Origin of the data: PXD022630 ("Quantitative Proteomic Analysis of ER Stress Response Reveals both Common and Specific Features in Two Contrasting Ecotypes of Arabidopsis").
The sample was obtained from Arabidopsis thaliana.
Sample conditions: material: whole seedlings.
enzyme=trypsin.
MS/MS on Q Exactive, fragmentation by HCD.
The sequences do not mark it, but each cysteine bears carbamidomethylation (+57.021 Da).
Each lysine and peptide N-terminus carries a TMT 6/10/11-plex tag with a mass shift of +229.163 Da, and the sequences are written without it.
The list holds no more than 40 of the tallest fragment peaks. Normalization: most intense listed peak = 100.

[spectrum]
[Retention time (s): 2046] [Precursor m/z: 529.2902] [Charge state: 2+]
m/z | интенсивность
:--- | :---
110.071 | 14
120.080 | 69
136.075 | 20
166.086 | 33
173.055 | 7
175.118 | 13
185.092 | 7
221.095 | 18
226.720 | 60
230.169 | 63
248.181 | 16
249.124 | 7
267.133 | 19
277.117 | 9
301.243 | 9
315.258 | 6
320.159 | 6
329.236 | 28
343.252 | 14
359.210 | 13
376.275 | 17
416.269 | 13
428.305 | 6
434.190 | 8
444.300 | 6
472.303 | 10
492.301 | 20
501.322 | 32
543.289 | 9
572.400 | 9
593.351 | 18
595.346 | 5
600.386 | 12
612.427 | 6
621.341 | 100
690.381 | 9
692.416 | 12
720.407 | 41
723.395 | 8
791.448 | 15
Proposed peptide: VYEVATF, 99%
Formula: C48[13C]4H77N8[15N]O14
Precursor mass error: -3.4 ppm
Explained intensity: 59%
Matched peaks: F immonium (120.080) | Y immonium (136.075) | y1 (166.086) | intact tag (230.169) | y2-H2O (249.124) | y2 (267.133) | a1 (301.243) | y3-H2O (320.159) | b1 (329.236) | b2 (492.301) | a3 (593.351) | b3 (621.341) | a4 (692.416) | b4 (720.407) | b5 (791.448)